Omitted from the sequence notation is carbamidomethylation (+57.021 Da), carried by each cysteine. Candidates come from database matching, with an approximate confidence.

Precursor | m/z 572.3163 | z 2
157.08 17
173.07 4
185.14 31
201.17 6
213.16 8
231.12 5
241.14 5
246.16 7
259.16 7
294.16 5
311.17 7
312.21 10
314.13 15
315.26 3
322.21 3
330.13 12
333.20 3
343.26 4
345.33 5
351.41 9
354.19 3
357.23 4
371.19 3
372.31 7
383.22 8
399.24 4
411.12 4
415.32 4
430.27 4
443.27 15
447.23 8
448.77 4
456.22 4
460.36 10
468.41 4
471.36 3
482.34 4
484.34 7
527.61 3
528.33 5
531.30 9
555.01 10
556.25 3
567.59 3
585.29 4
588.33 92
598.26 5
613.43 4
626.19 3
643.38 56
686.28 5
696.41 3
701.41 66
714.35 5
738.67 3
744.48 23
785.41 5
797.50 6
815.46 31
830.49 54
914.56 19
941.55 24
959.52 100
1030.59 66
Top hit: LAEELGADVVK
Probability: 0.99
Modifications: none
Elemental formula: C50H86N12O18
Monoisotopic mass: 1142.6183 Da
Bond coverage: 9 of 10
Order not fixed by the main ion series: V10-K11
Explained peaks: 157.08 a2 | 185.14 b2 | 246.16 y2 | 314.13 b3 | 345.33 y3 | 351.41 y7++ | 415.32 a4 | 443.27 b4 | 460.36 y4 | 528.33 a5 | 531.30 y5 | 585.29 a6 | 588.33 y6 | 613.43 b6 | 701.41 y7 | 830.49 y8 | 941.55 y9-H2O | 959.52 y9 | 1030.59 y10

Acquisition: Experimental condition: run type: fraction series; organism: Candidatus Nanohaloarchaeum antarcticus with Halorubrum lacusprofundi (enrichment co-culture); material: cells (whole cell protein extract); extract: SDS-PAGE gel slice, in-gel trypsin digest; fraction: gel slice below 52 kDa. Enzyme: trypsin. The mass spectrometer was Orbitrap Fusion Lumos. Fragments were measured at unit resolution, so match them within 0.5 m/z.